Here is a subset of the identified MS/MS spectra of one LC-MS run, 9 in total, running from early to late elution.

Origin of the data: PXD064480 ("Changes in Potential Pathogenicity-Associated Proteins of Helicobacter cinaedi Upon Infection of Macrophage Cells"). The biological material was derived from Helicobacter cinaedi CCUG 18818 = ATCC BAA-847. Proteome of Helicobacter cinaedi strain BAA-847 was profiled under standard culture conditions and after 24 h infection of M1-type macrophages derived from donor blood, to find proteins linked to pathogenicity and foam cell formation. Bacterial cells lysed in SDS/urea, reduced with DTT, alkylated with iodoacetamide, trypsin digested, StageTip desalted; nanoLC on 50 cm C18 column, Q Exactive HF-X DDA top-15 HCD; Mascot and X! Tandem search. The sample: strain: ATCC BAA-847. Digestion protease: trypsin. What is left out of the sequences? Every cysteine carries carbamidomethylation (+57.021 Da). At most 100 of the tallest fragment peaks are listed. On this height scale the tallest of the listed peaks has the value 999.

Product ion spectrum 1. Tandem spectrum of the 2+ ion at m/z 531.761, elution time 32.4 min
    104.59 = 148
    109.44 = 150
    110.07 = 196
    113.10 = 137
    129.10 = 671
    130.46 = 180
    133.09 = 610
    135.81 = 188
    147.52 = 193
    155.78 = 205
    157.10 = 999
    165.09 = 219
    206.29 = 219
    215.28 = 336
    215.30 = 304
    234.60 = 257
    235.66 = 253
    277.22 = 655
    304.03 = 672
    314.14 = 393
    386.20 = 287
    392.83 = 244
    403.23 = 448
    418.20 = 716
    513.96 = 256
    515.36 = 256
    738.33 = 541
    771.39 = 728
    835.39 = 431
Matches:
  VGAPSEVEM[Oxidation]K [0.90]
Marked peaks: 157.10 = b2, 771.39 = y7-CH4SO, 418.20 = y7++, 129.10 = a2, 738.33 = y6, 835.39 = y7, 386.20 = y7-CH4SO++

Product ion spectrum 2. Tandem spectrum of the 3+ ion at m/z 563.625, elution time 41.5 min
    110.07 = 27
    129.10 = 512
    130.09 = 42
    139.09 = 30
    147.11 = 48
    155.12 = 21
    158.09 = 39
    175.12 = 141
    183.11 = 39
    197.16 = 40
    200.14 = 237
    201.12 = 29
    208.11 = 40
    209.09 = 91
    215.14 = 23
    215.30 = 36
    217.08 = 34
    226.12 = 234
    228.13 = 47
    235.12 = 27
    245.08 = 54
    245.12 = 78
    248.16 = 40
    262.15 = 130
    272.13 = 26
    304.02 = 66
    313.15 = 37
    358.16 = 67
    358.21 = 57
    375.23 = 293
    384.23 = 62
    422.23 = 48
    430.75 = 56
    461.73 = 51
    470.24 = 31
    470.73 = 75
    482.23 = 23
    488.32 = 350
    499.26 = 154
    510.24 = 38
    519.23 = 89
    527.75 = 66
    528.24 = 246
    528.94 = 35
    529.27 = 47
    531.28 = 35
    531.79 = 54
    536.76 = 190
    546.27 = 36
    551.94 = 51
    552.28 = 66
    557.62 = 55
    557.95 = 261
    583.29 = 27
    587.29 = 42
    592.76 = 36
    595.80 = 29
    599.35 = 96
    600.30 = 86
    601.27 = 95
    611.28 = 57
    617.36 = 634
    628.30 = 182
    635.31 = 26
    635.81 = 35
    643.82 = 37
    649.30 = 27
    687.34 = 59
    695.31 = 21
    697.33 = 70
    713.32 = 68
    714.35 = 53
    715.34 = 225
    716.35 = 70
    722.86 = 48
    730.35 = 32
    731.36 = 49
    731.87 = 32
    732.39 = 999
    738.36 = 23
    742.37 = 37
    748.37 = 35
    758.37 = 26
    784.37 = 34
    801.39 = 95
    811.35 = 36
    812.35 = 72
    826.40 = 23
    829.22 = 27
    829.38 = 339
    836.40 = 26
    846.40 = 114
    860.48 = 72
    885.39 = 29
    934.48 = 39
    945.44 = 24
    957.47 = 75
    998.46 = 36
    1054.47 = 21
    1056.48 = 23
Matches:
  NIRDESNKDELLSR [0.99]
Marked peaks: 732.39 = y6, 617.36 = y5, 488.32 = y4, 829.38 = b7, 375.23 = y3, 557.95 = precursor-NH3+++, 528.24 = b9-NH3++, 200.14 = a2, 715.34 = b6, 536.76 = b9++, 628.30 = b5, 499.26 = b4, 175.12 = y1, 262.15 = y2, 599.35 = y5-H2O, 601.27 = b10++, 801.39 = a7, 245.12 = y2-NH3, 470.73 = b8-NH3++, 957.47 = b8, 812.35 = b7-NH3, 860.48 = y7, 697.33 = b6-H2O, 358.16 = int(DEL), 527.75 = b9-H2O++, 384.23 = b3, 687.34 = a6, 358.21 = y3-NH3, 611.28 = b5-NH3, 430.75 = y7++, 557.62 = precursor-H2O+++, 245.08 = int(DE), 722.86 = y12-NH3++, 422.23 = y7-NH3++, 228.13 = b2, 587.29 = y10-NH3++, 158.09 = y1-NH3, 183.11 = int(LS-H2O), 592.76 = b10-NH3++, 531.28 = y9++, 217.08 = int(ES), 470.24 = b8-H2O++, 595.80 = y10++, 201.12 = int(LS), 649.30 = b11-NH3++, 482.23 = b4-NH3

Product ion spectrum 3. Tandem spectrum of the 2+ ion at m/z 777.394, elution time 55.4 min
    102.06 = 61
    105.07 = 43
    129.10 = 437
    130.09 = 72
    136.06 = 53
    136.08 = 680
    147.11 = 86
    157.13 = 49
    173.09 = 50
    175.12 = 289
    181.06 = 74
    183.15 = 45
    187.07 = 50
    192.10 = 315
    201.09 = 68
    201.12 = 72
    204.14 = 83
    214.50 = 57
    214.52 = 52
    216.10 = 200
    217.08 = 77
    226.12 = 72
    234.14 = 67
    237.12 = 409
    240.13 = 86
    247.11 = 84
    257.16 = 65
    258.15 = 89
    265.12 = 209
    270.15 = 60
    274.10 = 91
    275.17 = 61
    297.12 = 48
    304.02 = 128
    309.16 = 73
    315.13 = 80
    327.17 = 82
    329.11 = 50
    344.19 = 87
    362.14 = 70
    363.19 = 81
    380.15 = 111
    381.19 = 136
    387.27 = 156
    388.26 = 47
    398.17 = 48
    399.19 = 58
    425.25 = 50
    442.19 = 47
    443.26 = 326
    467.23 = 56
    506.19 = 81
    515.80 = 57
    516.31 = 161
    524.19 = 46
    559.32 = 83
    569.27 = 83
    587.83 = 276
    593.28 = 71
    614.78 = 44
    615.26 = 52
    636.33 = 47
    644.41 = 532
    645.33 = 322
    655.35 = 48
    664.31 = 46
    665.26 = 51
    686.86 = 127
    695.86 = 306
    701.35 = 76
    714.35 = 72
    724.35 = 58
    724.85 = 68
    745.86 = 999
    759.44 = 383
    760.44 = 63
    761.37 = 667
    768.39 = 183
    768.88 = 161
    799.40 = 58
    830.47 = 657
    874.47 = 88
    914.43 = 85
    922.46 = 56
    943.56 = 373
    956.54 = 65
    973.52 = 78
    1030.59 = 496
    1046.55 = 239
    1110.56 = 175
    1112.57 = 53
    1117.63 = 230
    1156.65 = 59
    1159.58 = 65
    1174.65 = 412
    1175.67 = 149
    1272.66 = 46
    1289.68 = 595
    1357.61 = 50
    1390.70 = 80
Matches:
  YTDGSSLADKELVR [0.99]
Marked peaks: 136.08 = imm(Y), 830.47 = y7, 1289.68 = y12, 644.41 = y5, 1030.59 = y9, 1174.65 = y11, 237.12 = a2, 759.44 = y6, 943.56 = y8, 645.33 = y12++, 695.86 = y13++, 175.12 = y1, 587.83 = y11++, 1117.63 = y10, 265.12 = b2, 768.39 = precursor-H2O++, 516.31 = y4, 768.88 = precursor-NH3++, 387.27 = y3, 686.86 = y13-H2O++, 274.10 = int(TDG), 258.15 = int(KE), 240.13 = int(KE-H2O), 247.11 = b2-H2O, 559.32 = y10++, 506.19 = b5-H2O, 1390.70 = y13, 217.08 = int(TD), 201.12 = int(SL), 362.14 = b3-H2O, 257.16 = y2-NH3, 102.06 = imm(E), 1156.65 = y11-H2O, 515.80 = y9++, 187.07 = int(AD), 636.33 = y12-H2O++, 1272.66 = y12-NH3, 524.19 = b5
Likely also present: AENKDLQDEQGEVIPATESEK (3+), giving 147.11 = y1, 201.09 = b2, 315.13 = b3, 363.19 = y3, 593.28 = y5, 664.31 = y6, 761.37 = y7, 799.40 = b7, 914.43 = b8, 973.52 = y9, 1159.58 = y11

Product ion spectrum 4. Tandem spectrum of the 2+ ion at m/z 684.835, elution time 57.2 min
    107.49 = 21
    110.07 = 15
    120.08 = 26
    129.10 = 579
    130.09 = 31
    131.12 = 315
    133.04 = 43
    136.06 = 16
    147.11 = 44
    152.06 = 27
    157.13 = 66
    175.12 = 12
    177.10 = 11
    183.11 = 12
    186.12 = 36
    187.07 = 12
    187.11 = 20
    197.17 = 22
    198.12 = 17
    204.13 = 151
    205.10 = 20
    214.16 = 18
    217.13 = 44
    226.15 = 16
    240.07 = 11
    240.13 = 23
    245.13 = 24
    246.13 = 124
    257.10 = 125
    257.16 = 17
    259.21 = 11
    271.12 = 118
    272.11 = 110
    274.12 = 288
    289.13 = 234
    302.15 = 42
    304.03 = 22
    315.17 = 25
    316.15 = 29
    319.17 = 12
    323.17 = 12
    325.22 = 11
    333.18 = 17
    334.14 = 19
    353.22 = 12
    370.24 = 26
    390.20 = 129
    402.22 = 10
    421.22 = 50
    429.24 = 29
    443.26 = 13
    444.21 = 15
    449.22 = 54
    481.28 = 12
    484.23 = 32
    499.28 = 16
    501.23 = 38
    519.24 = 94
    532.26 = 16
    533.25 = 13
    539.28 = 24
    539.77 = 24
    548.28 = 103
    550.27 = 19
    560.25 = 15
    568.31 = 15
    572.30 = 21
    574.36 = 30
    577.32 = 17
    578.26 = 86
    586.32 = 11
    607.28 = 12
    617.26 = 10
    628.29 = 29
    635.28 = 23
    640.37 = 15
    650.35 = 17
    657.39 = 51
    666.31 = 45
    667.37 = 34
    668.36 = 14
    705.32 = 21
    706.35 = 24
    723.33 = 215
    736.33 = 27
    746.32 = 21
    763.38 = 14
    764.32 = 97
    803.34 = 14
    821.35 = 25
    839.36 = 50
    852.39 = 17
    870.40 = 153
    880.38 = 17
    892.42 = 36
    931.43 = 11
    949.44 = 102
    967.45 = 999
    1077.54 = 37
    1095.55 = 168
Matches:
  LCKPFGFEGEGK [0.99]
Marked peaks: 967.45 = y9, 129.10 = y1-H2O, 274.12 = b2, 289.13 = int(CK), 723.33 = y7, 1095.55 = y10, 870.40 = y8, 204.13 = y2, 390.20 = y4, 246.13 = a2, 548.28 = y10++, 949.44 = y9-H2O, 519.24 = y5, 578.26 = int(PFGFE), 449.22 = int(PFGF), 666.31 = y6, 147.11 = y1, 217.13 = int(PF-CO), 133.04 = imm(C(cam)), 302.15 = int(PFG), 501.23 = y5-H2O, 1077.54 = y10-H2O, 186.12 = y2-H2O, 484.23 = y9++, 130.09 = y1-NH3, 628.29 = y11++, 316.15 = y3-NH3, 120.08 = imm(F), 315.17 = y3-H2O, 245.13 = int(PF), 539.77 = y10-NH3++, 635.28 = int(PFGFEG), 705.32 = y7-H2O, 187.11 = y2-NH3, 205.10 = int(FG), 334.14 = int(GFE), 333.18 = y3, 852.39 = y8-H2O, 226.15 = int(KP), 533.25 = int(CKPF), 187.07 = int(EG), 177.10 = int(FG-CO), 402.22 = b3

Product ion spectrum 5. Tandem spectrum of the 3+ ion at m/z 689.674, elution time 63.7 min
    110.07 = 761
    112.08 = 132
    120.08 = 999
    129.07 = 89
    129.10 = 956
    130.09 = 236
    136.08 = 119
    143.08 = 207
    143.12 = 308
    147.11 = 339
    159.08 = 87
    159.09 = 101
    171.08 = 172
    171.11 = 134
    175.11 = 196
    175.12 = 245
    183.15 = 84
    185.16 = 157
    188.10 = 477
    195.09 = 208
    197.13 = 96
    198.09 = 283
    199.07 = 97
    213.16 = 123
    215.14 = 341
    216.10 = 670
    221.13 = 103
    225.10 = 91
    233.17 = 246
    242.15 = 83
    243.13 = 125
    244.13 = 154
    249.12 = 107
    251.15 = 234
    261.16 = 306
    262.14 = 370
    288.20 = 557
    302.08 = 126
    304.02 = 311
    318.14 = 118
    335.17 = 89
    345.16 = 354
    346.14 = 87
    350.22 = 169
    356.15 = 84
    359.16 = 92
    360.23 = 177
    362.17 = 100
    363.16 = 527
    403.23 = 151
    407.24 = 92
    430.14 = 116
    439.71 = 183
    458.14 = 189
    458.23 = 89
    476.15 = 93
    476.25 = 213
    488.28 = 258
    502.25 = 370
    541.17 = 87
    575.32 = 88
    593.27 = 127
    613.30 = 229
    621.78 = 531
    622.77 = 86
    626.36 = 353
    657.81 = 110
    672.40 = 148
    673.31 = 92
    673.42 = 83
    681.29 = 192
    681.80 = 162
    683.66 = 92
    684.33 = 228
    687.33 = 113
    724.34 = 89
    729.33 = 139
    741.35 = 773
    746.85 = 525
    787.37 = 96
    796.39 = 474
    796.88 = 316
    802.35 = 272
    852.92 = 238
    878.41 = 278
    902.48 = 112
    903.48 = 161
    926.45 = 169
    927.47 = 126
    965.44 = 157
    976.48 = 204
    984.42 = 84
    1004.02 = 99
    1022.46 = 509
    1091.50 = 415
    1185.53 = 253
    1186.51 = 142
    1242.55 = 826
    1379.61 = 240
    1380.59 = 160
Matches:
  NTFIVIHGYGSHGASYTSR [0.99]
Marked peaks: 120.08 = imm(F), 1242.55 = y12, 741.35 = y7, 110.07 = imm(H), 216.10 = b2, 621.78 = y12++, 363.16 = b3, 746.85 = y14++, 1022.46 = y10, 188.10 = a2, 796.39 = y15++, 345.16 = b3-H2O, 261.16 = int(FI), 198.09 = b2-H2O, 878.41 = y8, 1185.53 = y11, 233.17 = int(FI-CO), 175.12 = y1, 1379.61 = y13, 852.92 = b16++, 251.15 = int(IH), 613.30 = y5, 684.33 = y6, 476.25 = b4, 195.09 = int(HG), 681.29 = y13-H2O++, 439.71 = y8++, 360.23 = int(FIV), 350.22 = int(VIH), 926.45 = y17++, 681.80 = y13-NH3++, 185.16 = int(IV-CO), 965.44 = y9, 593.27 = y11++, 213.16 = int(IV), 136.08 = imm(Y), 249.12 = int(TF), 221.13 = int(TF-CO), 362.17 = y7-H2O++, 199.07 = b2-NH3, 787.37 = y15-H2O++, 683.66 = precursor-H2O+++, 407.24 = int(VIHG), 225.10 = int(SH), 335.17 = a3, 129.07 = int(GA), 575.32 = b5, 159.08 = int(AS), 346.14 = b3-NH3

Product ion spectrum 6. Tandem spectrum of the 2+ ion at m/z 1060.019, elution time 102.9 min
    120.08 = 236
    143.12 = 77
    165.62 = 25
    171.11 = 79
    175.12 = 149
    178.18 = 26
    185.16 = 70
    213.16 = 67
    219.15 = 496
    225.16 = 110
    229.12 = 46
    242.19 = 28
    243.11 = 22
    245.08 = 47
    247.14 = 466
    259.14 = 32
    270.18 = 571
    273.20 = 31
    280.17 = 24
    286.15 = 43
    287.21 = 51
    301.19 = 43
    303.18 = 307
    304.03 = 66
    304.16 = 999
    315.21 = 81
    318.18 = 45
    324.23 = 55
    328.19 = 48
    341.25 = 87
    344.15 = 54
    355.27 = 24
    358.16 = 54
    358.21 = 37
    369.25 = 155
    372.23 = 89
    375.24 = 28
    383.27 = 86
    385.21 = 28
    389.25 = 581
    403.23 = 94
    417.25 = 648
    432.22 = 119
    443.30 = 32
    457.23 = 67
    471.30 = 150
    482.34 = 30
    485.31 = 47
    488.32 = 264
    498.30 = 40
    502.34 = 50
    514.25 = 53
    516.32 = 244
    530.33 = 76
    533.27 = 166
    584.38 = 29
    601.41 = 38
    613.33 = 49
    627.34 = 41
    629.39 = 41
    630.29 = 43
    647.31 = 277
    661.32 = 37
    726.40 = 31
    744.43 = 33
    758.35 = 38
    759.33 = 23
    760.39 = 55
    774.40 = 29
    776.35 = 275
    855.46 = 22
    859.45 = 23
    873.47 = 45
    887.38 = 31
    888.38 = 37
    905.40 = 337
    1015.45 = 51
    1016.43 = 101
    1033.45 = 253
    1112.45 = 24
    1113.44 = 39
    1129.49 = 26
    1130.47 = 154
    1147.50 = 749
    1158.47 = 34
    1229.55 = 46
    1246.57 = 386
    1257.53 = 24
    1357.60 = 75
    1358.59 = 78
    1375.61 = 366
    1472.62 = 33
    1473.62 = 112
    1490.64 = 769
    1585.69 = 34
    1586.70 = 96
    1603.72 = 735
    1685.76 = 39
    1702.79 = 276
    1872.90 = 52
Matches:
  FVGLVIDEVNQEENTEQR [0.99]
Marked peaks: 304.16 = b3, 1490.64 = y12, 1147.50 = y9, 1603.72 = y13, 417.25 = b4, 389.25 = a4, 270.18 = int(VGL), 219.15 = a2, 247.14 = b2, 1246.57 = y10, 1375.61 = y11, 905.40 = y7, 303.18 = y2, 647.31 = y5, 1702.79 = y14, 776.35 = y6, 488.32 = a5, 1033.45 = y8, 516.32 = b5, 120.08 = imm(F), 533.27 = y4, 369.25 = int(VGLV), 1130.47 = y9-NH3, 175.12 = y1, 432.22 = y3, 1473.62 = y12-NH3, 1016.43 = y8-NH3, 1586.70 = y13-NH3, 383.27 = int(GLVI), 171.11 = int(GL), 1358.59 = y11-NH3, 143.12 = int(GL-CO), 1357.60 = y11-H2O, 185.16 = int(LV-CO), 213.16 = int(LV), 457.23 = int(VIDE), 344.15 = int(DEV), 358.16 = int(IDE), 1872.90 = y16, 1015.45 = y8-H2O, 328.19 = int(VID), 245.08 = int(DE), 229.12 = int(ID), 1229.55 = y10-NH3, 873.47 = b8, 1685.76 = y14-NH3, 758.35 = y6-H2O, 888.38 = y7-NH3, 1585.69 = y13-H2O, 1472.62 = y12-H2O, 744.43 = b7, 887.38 = y7-H2O, 1129.49 = y9-H2O, 759.33 = y6-NH3, 243.11 = int(NQ), 855.46 = b8-H2O

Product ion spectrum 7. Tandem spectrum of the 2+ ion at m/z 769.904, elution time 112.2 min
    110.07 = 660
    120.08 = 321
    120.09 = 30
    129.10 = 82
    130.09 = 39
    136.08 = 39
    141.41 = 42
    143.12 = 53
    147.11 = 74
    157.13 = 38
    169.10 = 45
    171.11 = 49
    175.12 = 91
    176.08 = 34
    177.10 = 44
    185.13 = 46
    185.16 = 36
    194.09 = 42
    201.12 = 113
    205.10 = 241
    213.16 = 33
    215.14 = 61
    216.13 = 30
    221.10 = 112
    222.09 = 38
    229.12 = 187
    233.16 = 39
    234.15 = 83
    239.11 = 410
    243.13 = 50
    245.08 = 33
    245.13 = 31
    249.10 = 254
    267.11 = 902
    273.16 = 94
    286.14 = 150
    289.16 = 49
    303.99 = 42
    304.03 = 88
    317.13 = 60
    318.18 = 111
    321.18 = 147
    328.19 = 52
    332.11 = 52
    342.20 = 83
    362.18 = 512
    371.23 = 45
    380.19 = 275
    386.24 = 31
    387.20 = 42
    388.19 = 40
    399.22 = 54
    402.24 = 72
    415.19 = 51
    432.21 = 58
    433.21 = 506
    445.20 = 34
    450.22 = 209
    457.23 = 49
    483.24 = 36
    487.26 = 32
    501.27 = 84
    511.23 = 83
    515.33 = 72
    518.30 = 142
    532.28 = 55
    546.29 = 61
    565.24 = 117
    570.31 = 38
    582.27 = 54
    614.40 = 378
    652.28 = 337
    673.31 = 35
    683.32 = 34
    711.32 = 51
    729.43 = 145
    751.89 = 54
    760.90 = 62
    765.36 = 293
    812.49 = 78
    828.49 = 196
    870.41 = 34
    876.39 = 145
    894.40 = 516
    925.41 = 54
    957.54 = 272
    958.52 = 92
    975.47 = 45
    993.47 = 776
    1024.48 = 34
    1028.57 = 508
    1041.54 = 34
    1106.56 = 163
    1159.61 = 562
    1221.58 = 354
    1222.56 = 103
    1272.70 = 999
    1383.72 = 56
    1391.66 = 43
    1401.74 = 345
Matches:
  HELMAEVDVLLGGR [0.99]
Marked peaks: 1272.70 = y12, 267.11 = b2, 110.07 = imm(H), 1159.61 = y11, 362.18 = b3-H2O, 1028.57 = y10, 239.11 = a2, 614.40 = y6, 1401.74 = y13, 380.19 = b3, 957.54 = y9, 249.10 = b2-H2O, 828.49 = y8, 229.12 = int(EV), 729.43 = y7, 201.12 = int(EV-CO), 175.12 = y1, 511.23 = b4, 402.24 = y4, 515.33 = y5, 760.90 = precursor-H2O++, 215.14 = int(EL-CO), 1383.72 = y13-H2O, 582.27 = b5, 925.41 = b8, 143.12 = int(LG-CO), 328.19 = int(DVL), 711.32 = b6, 243.13 = int(EL), 171.11 = int(LG), 289.16 = y3, 483.24 = a4, 185.16 = int(VL-CO), 683.32 = a6, 1024.48 = b9, 213.16 = int(VL), 245.13 = int(LM)
Likely also present: FGIDIVELSDESSK (2+), giving 147.11 = y1, 205.10 = b2, 234.15 = y2, 318.18 = b3, 321.18 = y3, 433.21 = b4, 450.22 = y4, 546.29 = b5, 565.24 = y5, 652.28 = y6, 765.36 = y7, 894.40 = y8, 993.47 = y9, 1106.56 = y10, 1221.58 = y11

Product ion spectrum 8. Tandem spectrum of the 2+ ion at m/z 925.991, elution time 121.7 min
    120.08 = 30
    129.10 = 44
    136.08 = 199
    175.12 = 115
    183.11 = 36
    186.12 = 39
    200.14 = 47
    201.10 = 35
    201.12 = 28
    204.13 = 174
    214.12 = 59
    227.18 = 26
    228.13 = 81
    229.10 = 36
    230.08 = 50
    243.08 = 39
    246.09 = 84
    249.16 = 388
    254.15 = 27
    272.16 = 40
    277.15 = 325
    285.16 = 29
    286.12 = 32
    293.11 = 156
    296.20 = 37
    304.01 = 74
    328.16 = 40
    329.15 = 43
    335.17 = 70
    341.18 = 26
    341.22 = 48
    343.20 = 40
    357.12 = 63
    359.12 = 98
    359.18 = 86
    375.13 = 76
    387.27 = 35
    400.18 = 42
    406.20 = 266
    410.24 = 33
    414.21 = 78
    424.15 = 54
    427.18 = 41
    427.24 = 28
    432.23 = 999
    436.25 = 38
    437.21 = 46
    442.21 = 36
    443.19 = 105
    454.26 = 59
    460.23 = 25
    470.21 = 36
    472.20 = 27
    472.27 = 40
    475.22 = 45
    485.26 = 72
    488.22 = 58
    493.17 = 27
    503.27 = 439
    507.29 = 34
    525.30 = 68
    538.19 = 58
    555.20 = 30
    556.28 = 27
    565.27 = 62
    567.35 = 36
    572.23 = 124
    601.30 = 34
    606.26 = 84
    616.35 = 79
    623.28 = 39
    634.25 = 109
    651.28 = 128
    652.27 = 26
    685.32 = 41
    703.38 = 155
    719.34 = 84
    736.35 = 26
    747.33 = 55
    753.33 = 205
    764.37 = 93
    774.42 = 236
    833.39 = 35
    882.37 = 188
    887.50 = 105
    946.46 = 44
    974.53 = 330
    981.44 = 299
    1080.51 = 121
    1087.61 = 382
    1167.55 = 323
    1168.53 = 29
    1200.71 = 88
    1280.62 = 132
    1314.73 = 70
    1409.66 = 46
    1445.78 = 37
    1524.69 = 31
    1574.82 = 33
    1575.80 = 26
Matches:
  IYEMNILSIASIAPMGK [0.99]
Marked peaks: 432.23 = y4, 503.27 = y5, 249.16 = a2, 1087.61 = y11, 974.53 = y10, 277.15 = b2, 406.20 = b3, 774.42 = y8, 136.08 = imm(Y), 204.13 = y2, 293.11 = int(YE), 703.38 = y7, 651.28 = b5, 634.25 = b5-NH3, 887.50 = y9, 764.37 = b6, 1200.71 = y12, 359.18 = int(MNI), 246.09 = int(MN), 228.13 = int(NI), 616.35 = y6, 414.21 = y4-H2O, 335.17 = y3, 488.22 = int(EMNI), 538.19 = int(YEMN), 747.33 = b6-NH3, 424.15 = int(YEM), 341.22 = int(NIL), 200.14 = int(NI-CO), 946.46 = b8-H2O, 129.10 = y1-H2O, 343.20 = int(ASIA), 272.16 = int(SIA), 186.12 = y2-H2O, 1445.78 = y14, 183.11 = int(LS-H2O), 229.10 = int(PM), 201.10 = int(PM-CO), 1574.82 = y15, 286.12 = int(PMG), 201.12 = int(LS), 254.15 = int(SIA-H2O), 227.18 = int(IL)

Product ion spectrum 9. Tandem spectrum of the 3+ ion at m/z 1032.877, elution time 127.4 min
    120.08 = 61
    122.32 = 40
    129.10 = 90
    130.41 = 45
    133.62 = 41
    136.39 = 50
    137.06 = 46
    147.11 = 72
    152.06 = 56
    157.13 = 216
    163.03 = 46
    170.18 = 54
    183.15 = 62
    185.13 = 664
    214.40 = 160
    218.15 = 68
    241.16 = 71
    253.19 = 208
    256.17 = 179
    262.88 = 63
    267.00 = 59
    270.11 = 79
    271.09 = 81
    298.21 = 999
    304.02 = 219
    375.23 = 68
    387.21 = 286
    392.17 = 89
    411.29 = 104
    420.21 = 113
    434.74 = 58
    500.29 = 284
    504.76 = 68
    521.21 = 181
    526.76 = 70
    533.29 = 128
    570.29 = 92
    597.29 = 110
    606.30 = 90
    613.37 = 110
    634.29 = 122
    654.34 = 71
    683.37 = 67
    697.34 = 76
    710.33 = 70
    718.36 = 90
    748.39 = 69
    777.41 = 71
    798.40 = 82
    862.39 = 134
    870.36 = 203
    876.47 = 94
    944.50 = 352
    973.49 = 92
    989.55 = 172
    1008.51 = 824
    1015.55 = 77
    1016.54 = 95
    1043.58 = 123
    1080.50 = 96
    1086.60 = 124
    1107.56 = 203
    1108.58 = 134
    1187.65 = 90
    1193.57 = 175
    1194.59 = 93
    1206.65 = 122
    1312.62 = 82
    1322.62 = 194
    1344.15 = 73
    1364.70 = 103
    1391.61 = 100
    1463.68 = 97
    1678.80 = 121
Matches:
  ALLLPMSVASHCPLLESAVVPFM[Oxidation]EILDK [0.90]
Marked peaks: 298.21 = b3, 1008.51 = y8, 185.13 = b2, 944.50 = y8-CH4SO, 157.13 = a2, 1107.56 = y9, 521.21 = int(PFM[Oxidation]E), 1043.58 = y9-CH4SO, 1206.65 = y10, 634.29 = int(PFM[Oxidation]EI), 411.29 = b4, 1364.70 = y12, 129.10 = y1-H2O, 392.17 = int(PFM[Oxidation]), 147.11 = y1, 504.76 = y8++, 375.23 = y3, 120.08 = imm(F)